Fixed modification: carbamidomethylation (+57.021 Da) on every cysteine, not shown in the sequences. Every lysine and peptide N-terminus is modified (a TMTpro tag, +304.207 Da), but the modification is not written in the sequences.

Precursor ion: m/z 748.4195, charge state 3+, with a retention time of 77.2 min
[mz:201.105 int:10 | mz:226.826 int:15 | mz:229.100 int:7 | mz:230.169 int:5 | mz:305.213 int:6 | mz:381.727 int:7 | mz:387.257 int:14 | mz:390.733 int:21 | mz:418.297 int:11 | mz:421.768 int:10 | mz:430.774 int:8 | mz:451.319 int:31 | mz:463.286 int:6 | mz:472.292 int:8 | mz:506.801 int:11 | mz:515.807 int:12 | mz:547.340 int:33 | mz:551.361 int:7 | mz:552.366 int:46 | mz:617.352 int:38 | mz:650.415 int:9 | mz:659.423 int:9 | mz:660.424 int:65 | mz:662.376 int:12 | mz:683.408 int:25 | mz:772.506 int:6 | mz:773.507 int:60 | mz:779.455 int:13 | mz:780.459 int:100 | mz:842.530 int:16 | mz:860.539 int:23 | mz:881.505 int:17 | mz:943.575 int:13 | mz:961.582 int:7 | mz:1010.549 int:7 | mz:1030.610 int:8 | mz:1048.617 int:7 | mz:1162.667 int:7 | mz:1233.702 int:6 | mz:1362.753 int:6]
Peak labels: 780.459 = y4; 660.424 = b3; 773.507 = b4; 552.366 = y2; 547.340 = b2; 451.319 = y1; 683.408 = y3; 860.539 = b5; 390.733 = y4^2; 881.505 = y5; 842.530 = b5-H2O; 943.575 = b6-H2O; 418.297 = b1; 201.105 = int. PM-CO; 1030.610 = b7-H2O; 1162.667 = b8; 1048.617 = b7; 1010.549 = y6; 961.582 = b6; 381.727 = y4-H2O^2; 229.100 = int. PM; 305.213 = cleaved tag; 1362.753 = b10; 1233.702 = b9
Best hit: LEILSTSNAETPMTK
Match confidence: 99%
Modified residues: only the fixed ones | Calculated mass: 2242.2376 Da | Error: -0.4 ppm | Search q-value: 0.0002 | From protein: Superoxide dismutase (B9G79_07175, A0A1Z3N7C8)

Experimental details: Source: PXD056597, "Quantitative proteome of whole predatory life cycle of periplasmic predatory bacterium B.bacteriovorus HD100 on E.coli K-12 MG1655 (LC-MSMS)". Organism: Bdellovibrio bacteriovorus HD100. Sample conditions: strain: HD100 and K-12 MG1655; material: cell pellet; genotype: wild type; medium: Ca/HEPES buffer. Protease: trypsin. The instrument was Orbitrap Fusion Lumos.